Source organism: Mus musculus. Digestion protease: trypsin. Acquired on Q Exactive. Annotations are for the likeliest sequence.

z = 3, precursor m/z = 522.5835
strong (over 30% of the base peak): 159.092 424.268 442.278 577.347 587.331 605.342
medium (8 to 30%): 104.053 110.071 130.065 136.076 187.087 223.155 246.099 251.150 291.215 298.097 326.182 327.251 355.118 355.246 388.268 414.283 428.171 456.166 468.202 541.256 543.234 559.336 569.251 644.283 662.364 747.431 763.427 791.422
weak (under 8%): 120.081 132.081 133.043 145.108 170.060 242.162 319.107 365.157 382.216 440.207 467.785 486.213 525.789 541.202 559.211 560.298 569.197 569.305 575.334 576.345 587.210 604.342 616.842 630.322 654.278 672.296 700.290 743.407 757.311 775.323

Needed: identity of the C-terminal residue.
Glycine, written G.

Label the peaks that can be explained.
[(159.092, "immonium W"), (605.342, "b(4)"), (587.331, "b(4)-H2O"), (577.347, "a(4)"), (442.278, "b(3)"), (424.268, "b(3)-H2O"), (110.071, "immonium H"), (326.182, "y(3)"), (644.283, "y(6)"), (763.427, "a(5)"), (791.422, "b(5)"), (355.118, "internal-GC(+57.02)H"), (136.076, "immonium Y"), (251.150, "internal-HL"), (104.053, "immonium M"), (456.166, "internal-TGC(+57.02)H"), (355.246, "b(2)"), (543.234, "y(5)"), (298.097, "internal-C(+57.02)H"), (223.155, "internal-HL-CO"), (327.251, "a(2)"), (468.202, "y(4)-H2O"), (414.283, "a(3)"), (775.323, "y(7)"), (486.213, "y(4)"), (242.162, "b(1)"), (145.108, "cleaved tag"), (133.043, "immonium C(cam)"), (757.311, "y(7)-H2O"), (319.107, "internal-TGC(+57.02)")]

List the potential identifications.
(+144.10)-PLSYWMTGC(+57.02)HLG
Chance of being right: 99%

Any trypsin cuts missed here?
There are none.

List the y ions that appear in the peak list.
y3, y4, y5, y6 and y7.